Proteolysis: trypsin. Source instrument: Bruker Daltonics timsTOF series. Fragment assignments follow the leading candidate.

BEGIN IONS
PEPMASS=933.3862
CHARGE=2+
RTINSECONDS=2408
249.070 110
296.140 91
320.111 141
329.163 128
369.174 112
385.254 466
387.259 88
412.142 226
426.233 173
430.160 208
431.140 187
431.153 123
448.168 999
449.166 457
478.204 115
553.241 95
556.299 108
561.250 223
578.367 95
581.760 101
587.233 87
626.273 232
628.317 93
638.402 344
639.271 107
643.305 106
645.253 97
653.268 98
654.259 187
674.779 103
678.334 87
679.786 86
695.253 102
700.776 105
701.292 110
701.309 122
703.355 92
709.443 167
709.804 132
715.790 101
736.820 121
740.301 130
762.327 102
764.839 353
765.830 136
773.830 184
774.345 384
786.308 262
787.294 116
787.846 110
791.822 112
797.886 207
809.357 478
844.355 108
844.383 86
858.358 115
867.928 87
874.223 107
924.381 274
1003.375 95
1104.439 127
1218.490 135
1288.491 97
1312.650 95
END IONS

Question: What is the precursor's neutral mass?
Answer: Using (m/z − 1.00728) × 2, the mass is 1864.758 Da.

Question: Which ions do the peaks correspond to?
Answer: 249.070 [y2 +DD]; 320.111 [y3 +A]; 448.168 [y4 +Q]; 561.250 [y5 +I]; 762.327 [y7 +NS]; 296.140 [b3 +GHT]; 626.273 [b6 +C[Carbamidomethyl]GL]; 786.308 [b7 +C[Carbamidomethyl]]; 1104.439 [b10 +GNF]; 1218.490 [b11 +N]; 653.268 [b12++ +S]; 709.804 [b13++ +I]; 773.830 [b14++ +Q]; 809.357 [b15++ +A]; 430.160 [y4-H2O]; 431.140 [y4-NH3]; 1288.491 [b12-NH3]; 701.292 [b13-NH3++]; 764.839 [b14-H2O++]; 858.358 [b16-NH3++]; 924.381 [parent-H2O++]

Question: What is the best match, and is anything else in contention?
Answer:
1. GHTC[Carbamidomethyl]GLC[Carbamidomethyl]GNFNSIQADD 99%